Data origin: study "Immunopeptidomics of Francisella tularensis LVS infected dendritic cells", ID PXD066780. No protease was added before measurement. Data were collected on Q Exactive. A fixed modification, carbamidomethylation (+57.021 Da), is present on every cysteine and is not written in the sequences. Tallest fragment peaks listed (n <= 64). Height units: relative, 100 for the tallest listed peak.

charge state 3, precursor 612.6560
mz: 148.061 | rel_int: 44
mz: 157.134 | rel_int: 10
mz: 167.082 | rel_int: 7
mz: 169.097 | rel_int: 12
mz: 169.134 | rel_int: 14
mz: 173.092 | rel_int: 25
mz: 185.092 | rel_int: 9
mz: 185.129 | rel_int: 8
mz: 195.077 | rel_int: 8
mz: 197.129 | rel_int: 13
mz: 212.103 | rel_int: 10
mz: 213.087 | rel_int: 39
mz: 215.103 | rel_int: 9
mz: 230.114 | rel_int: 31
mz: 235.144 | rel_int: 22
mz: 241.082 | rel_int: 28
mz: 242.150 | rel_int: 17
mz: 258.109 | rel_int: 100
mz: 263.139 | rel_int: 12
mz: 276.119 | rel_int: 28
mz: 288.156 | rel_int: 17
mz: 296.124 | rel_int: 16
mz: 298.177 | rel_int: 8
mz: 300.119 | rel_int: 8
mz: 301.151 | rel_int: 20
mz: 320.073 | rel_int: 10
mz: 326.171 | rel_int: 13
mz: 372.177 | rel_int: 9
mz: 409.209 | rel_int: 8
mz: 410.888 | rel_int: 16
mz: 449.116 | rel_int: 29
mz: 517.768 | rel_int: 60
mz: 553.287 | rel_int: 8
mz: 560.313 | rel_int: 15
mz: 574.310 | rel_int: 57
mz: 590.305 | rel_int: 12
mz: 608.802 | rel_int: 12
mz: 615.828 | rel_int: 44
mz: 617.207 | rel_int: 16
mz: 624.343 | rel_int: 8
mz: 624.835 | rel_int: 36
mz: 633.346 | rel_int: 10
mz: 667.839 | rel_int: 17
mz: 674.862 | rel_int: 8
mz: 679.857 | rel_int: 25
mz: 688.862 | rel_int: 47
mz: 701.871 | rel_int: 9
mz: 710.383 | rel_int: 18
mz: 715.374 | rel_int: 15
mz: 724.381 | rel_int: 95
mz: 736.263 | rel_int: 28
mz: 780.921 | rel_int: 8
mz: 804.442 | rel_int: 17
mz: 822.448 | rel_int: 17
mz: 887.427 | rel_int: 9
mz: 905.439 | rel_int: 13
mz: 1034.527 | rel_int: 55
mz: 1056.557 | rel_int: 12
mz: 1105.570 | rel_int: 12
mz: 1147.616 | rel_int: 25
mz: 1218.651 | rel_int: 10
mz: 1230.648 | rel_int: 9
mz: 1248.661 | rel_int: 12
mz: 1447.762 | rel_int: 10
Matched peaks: 148.061: y1, 276.119: y2, 822.448: b7, 1034.527: b9, 517.768: b9^2+, 1147.616: b10, 574.310: b10^2+, 1248.661: b11, 624.835: b11^2+, 688.862: b12^2+, 1447.762: b13, 724.381: b13^2+, 780.921: b14^2+, 258.109: y2-H2O, 372.177: y3-NH3, 804.442: b7-H2O, 1230.648: b11-H2O, 615.828: b11-H2O^2+, 679.857: b12-H2O^2+, 715.374: b13-H2O^2+, 157.134: AL-CO internal, 167.082: SP-H2O internal, 185.092: SP internal, 185.129: AL internal, 212.103: TQ-H2O internal, 213.087: PD internal, 230.114: TQ internal, 242.150: LQ internal, 300.119: SPD internal, 301.151: TQA internal, 326.171: PDI internal
Sequence: LKRSYSSPDITQALQE - firm, 99%
PTMs: none
Formula: C79H130N22O28
Share of listed intensity explained: 66%
Species: Mus musculus
Precursor neutral mass: 1834.946 Da